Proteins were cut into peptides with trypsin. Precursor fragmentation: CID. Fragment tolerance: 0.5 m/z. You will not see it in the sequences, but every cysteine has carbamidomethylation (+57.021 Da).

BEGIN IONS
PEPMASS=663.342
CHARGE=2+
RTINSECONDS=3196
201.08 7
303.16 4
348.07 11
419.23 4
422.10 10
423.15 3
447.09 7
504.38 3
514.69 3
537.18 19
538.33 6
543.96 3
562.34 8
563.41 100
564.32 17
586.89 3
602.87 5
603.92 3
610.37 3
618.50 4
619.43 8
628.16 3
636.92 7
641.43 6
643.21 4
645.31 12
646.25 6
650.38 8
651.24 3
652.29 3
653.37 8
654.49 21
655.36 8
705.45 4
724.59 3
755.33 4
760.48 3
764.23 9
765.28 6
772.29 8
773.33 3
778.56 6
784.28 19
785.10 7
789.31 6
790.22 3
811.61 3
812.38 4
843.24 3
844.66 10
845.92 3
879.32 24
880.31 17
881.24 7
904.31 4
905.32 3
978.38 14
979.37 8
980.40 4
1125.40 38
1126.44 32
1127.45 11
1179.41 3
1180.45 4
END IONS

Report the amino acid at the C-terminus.
K, lysine.

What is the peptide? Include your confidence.
TVFVDNIDFQK
Match confidence: 0.99

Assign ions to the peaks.
y3 +FQK = 422.10, y4 +D = 537.18, y5 +I = 650.38, y6 +N = 764.23, y7 +D = 879.32, y8 +V = 978.38, y9 +F = 1125.40, y9++ = 563.41, b2 +TV = 201.08, b3 +F = 348.07, b4 +V = 447.09, b7 +DNI = 789.31, b8 +D = 904.31, b10 +FQ = 1179.41, b7-NH3 = 772.29, a4 = 419.23, precursor-H2O++ = 654.49, y3 iso1 = 423.15, y4 iso1 = 538.33, y5 iso1 = 651.24, y6 iso1 = 765.28, b7-NH3 iso1 = 773.33, b7 iso1 = 790.22, y7 iso1 = 880.31, b8 iso1 = 905.32, y8 iso1 = 979.37, y9 iso1 = 1126.44

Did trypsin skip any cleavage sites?
No site was missed.

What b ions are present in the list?
b2, b3, b4, b7, b8 and b10.

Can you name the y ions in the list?
y3, y4, y5, y6, y7, y8 and y9.